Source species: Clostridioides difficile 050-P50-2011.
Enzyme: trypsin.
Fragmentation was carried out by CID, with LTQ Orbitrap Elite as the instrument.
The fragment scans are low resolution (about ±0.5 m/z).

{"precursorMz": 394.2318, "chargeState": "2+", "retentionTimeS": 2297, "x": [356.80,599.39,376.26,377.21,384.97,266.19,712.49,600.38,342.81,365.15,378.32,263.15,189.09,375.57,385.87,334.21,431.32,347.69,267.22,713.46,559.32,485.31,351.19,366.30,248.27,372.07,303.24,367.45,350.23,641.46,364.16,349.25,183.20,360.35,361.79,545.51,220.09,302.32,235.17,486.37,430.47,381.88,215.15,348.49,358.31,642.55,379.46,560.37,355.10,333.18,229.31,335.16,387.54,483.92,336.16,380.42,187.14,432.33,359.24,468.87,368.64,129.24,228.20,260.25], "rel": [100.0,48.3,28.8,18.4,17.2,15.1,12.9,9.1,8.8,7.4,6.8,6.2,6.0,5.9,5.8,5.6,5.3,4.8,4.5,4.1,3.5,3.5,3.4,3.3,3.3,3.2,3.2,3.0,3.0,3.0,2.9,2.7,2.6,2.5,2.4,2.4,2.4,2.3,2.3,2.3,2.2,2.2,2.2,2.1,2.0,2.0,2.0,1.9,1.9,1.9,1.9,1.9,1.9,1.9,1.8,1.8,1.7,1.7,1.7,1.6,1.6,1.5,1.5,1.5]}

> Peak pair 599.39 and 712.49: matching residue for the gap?
The separation is 113.10, consistent with leucine or isoleucine (L/I) at residue mass 113.08.

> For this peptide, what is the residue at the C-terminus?
Glycine (G)

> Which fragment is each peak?
y2 = 189.09, y3 = 302.32, b6++ = 356.80, y4 = 431.32, y4 isotope = 432.33, b5 = 599.39, b5 isotope = 600.38, y6-H2O = 641.46, b6 = 712.49, b6 isotope = 713.46

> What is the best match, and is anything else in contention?
KVEELLG [fairly confident]

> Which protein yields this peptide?
Small ribosomal subunit protein uS5 (rpsE, Q18CH3), residues 163 to 169.

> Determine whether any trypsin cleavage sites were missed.
1 left uncut: after K1.

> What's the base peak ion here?
The peak at m/z 356.80 is assigned to b6++, which represents the first 6 residues (KVEELL), charge 2+.

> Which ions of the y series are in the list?
y2, y3 and y4.